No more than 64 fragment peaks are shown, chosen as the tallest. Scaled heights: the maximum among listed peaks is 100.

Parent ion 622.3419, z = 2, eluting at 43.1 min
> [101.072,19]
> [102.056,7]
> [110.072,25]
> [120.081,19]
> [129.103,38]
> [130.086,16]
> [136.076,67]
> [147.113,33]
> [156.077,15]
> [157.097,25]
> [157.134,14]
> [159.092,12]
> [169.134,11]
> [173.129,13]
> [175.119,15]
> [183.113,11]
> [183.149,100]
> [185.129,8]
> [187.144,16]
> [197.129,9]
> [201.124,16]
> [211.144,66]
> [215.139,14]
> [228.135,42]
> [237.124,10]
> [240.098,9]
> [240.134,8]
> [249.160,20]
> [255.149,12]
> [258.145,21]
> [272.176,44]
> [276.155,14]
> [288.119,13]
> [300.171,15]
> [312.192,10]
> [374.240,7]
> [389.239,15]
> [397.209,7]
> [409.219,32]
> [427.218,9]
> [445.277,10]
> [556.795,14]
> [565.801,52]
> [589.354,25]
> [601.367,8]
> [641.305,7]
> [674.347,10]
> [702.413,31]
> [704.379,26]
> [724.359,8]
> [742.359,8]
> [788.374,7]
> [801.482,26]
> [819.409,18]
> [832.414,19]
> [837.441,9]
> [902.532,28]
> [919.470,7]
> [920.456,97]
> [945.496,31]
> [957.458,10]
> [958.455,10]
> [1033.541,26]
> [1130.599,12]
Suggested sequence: IPLTDN(+0.98)SIIEK
Conf.: confident, 99%
Elemental formula: C55H94N12O20
Theoretical neutral mass: 1242.6707 Da
Error: -1.2 ppm
Bond coverage: 10 of 10
Precursor neutral mass: 1242.669 Da
Stretches of unproven order: none
Fragment annotation:
mz,ion
147.113,y1
276.155,y2
389.239,y3
589.354,y5
704.379,y6
819.409,y7
920.456,y8
1033.541,y9
1130.599,y10
565.801,y10++
211.144,b2
742.359,b7
129.103,y1-H2O
130.086,y1-NH3
258.145,y2-H2O
556.795,y10-H2O++
837.441,b8-H2O
183.149,a2
173.129,SI-CO internal
183.113,SI-H2O internal
187.144,LT-CO internal
197.129,LT-H2O internal
201.124,SI internal
215.139,LT internal
312.192,PLT internal
427.218,PLTD internal
102.056,immonium E

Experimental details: Protease: trypsin. Spectra from Q Exactive HF.